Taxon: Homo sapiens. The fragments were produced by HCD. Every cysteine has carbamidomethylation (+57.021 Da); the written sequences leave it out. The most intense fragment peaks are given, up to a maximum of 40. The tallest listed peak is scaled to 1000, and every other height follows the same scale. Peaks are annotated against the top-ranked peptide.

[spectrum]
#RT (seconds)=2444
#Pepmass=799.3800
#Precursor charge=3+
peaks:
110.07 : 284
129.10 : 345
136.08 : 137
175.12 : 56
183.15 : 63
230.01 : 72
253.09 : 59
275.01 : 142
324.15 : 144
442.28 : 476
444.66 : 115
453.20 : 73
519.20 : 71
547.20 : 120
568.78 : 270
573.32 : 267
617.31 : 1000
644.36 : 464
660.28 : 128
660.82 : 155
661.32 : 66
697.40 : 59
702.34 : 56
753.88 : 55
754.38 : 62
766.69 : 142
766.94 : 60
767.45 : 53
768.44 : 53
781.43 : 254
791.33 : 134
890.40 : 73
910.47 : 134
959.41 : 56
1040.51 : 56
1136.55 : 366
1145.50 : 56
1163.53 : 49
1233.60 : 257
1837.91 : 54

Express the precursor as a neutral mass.
2395.118 Da, calculated as (m/z − 1.00728) × 3.

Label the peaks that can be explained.
175.12	y1
442.28	y4
573.32	y5
644.36	y6
781.43	y7
910.47	y8
1136.55	y10
568.78	y10^2
1233.60	y11
617.31	y11^2
660.82	y12^2
753.88	y14^2
547.20	b4
660.28	b5
791.33	b6
890.40	b7
1163.53	b10
959.41	b8-H2O
519.20	a4
253.09	int(N[+0.9840]H)
453.20	int(PPEE)
110.07	H immonium
136.08	Y immonium
754.38	y14^2 iso1

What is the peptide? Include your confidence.
1) YMN[+0.9840]HIMVSVSPPEEHAMPIGR | almost certain, 99%